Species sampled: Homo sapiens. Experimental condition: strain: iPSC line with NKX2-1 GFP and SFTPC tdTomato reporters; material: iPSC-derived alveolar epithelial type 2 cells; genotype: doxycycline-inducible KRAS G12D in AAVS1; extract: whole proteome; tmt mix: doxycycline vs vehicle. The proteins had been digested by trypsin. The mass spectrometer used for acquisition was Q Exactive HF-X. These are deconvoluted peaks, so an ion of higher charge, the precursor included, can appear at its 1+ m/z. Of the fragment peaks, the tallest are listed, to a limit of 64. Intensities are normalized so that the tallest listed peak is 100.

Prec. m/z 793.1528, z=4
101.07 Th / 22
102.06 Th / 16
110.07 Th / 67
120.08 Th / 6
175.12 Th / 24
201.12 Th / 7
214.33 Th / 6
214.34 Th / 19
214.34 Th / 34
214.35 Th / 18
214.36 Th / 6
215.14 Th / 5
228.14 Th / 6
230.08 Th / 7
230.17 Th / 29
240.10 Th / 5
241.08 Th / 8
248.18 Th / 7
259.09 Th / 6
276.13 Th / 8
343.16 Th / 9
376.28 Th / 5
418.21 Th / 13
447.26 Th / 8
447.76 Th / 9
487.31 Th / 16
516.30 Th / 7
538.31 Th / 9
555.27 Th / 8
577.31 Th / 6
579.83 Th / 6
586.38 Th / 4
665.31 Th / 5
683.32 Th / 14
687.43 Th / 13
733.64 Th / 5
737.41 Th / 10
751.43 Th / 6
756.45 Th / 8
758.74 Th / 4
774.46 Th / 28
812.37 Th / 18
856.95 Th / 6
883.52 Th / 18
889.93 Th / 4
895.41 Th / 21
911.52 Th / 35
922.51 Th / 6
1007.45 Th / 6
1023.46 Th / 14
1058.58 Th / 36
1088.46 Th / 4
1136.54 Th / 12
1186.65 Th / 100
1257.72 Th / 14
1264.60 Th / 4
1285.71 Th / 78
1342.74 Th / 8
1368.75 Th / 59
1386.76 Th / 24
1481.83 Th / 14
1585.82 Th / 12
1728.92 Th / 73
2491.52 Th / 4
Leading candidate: K[TMT6plex]EVTSHFQVTLNDIQLQM[Oxidation]EQHNER, very strong
Monoisotopic mass: 3168.5825 Da
Mass error: -0.1 ppm
Intensity explained: 79%
Bond coverage: 15 of 23
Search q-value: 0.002
Source protein: Alpha-taxilin (TXLNA, P40222)
Position in protein: 271-294
Taxon: Homo sapiens
Observed mass: 3168.582 Da
Peak identities: y1 175.12; y3 418.21; y4 555.27; y5 683.32; y6 812.37; b2 487.31; b3 586.38; b4 687.43; b5 774.46; b6 911.52; b7 1058.58; b8 1186.65; b9 1285.71; b10 1386.76; b13 1728.92; y5-H2O 665.31; y7-CH4SO 895.41; y8-CH4SO 1023.46; y9-CH4SO 1136.54; b5-H2O 756.45; b6-H2O(2+) 447.26; b10-H2O 1368.75; b11-H2O 1481.83; a6 883.52; a9 1257.72; VT internal 201.12; TL internal 215.14; QV internal 228.14; ND internal 230.08; FQ internal 276.13; LND internal 343.16; Imm-Q 101.07; Imm-E 102.06; Imm-H 110.07; Imm-F 120.08; whole tag 230.17; b6-H2O(2+)+i 447.76